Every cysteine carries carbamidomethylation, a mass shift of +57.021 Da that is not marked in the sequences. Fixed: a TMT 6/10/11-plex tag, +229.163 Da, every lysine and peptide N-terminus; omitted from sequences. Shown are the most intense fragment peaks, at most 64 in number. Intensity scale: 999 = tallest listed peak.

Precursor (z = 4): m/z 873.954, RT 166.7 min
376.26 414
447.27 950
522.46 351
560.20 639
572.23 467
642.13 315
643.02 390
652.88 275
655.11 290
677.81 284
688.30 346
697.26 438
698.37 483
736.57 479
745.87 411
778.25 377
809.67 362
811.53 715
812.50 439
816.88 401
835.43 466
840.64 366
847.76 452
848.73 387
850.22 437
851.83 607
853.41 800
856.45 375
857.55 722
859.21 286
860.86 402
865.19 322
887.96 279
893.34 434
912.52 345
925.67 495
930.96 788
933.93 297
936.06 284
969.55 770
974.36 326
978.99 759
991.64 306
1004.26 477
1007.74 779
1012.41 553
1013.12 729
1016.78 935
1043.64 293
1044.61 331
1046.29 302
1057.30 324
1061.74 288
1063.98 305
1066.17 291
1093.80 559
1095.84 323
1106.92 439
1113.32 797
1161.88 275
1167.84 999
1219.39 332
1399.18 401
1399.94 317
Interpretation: none found

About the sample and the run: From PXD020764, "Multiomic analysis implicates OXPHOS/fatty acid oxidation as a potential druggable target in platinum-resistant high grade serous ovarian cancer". The sample comes from Homo sapiens. The protease used was trypsin. Fragment spectra were generated by CID and measured on Orbitrap Fusion. MS2 resolution: low (0.5 m/z tolerance).